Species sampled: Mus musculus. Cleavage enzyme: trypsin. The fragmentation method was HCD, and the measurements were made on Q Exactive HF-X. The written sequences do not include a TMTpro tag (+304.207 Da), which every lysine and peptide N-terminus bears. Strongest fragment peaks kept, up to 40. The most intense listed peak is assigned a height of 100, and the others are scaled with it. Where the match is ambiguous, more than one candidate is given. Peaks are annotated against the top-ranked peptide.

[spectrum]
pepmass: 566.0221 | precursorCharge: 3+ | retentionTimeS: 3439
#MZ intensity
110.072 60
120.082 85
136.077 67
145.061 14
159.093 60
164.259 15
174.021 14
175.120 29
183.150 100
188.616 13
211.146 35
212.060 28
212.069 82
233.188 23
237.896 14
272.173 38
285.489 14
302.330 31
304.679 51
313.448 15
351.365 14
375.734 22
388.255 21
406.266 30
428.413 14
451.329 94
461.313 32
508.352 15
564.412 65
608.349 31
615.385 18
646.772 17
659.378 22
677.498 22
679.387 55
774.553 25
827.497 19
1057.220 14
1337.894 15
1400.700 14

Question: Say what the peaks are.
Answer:
451.33: y1
564.41: y2
677.50: y3
774.55: y4
461.31: b2
608.35: b3
679.39: b4
615.39: b4-CH4SO

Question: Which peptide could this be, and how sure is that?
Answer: VGM(ox)AVGSPLLK
How sure: 99%
Next best: n/a